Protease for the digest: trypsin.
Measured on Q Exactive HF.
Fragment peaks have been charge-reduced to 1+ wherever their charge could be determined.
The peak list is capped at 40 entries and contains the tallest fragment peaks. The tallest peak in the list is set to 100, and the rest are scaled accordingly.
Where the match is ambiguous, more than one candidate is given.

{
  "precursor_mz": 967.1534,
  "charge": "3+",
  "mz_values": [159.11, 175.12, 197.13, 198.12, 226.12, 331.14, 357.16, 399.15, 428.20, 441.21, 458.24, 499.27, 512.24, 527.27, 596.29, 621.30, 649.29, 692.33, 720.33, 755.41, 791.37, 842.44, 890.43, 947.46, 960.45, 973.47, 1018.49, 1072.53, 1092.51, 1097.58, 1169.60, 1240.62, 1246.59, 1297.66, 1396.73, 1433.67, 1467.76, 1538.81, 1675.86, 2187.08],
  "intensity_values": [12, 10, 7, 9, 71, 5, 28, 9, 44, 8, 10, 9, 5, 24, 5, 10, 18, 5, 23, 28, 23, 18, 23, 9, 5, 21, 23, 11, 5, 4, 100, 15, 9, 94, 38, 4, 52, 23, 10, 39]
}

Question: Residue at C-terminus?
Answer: Arginine (R)

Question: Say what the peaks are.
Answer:
159.11  a2
175.12  y1
197.13  int VP
198.12  int PQ-CO
226.12  int PQ
331.14  int QMA
357.16  int PQM
399.15  int PEGD
428.20  int PQMA
441.21  y4-NH3
458.24  y4
527.27  y5-H2O
596.29  b6-H2O
649.29  int PEGDLH
755.41  y7
842.44  y8
973.47  y9
1072.53  y10
1169.60  y11
1240.62  y12
1297.66  y13
1396.73  y14
1467.76  y15
1538.81  y16
1675.86  y17
2187.08  y22

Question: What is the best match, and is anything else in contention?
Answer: SVPQMAVPEGDLHAAVGAPVMSPLSPGER
P(correct): 99%
Close rivals: none found

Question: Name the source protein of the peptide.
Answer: Protein AHNAK2 (AHNAK2, Q8IVF2), residues 4873 to 4901.